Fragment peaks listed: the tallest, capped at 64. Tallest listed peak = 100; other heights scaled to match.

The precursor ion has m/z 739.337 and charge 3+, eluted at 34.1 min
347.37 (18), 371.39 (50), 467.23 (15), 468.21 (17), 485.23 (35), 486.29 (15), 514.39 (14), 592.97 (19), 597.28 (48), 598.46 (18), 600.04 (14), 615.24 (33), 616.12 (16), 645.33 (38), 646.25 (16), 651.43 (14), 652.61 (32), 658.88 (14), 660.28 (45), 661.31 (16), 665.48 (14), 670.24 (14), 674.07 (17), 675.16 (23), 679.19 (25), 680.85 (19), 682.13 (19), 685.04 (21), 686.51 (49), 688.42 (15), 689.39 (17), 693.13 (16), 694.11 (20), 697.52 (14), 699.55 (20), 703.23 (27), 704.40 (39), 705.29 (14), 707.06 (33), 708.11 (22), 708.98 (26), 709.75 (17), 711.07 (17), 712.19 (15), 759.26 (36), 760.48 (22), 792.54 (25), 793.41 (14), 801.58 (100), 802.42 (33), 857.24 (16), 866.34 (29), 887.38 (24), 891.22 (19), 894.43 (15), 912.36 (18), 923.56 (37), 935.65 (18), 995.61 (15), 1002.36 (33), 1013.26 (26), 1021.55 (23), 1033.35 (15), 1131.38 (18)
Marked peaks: y3 at 371.39, y4-H2O at 467.23, b4-H2O or y4-NH3 at 468.21, y4 at 485.23, b5-H2O at 597.28, b5-H2O iso1 at 598.46, b5 at 615.24, b5 iso1 at 616.12, y5 at 645.33, y5 iso1 at 646.25, y12++ at 652.61, b13++ at 665.48, y13++ at 688.42, y6 at 759.26, y15++ at 801.58, b16++ or y16++ at 866.34, y7 at 887.38, b8 at 912.36, b17++ at 923.56, y8 at 1002.36, b19++ at 1021.55
Suggested sequence: EDKLEPEATGGSDQNC[+57.0215]NPVR
Confidence in the match: secure
Calculated monoisotopic mass: 2214.9811 Da | Intensity explained: 42% | Bond coverage: 10 of 19 | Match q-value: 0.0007 | Precursor neutral mass: 2214.989 Da | Residues the ladder does not order: E1-E5, P6-E7, T9-S12, P18-V19

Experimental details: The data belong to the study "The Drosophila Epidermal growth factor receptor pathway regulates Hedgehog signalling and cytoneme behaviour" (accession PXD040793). Sampled organism(s): Drosophila melanogaster. Cleavage enzyme: trypsin. MS2 spectra: CID, acquired on LTQ Orbitrap Velos. Low-resolution MS/MS; allow 0.5 m/z on fragment masses.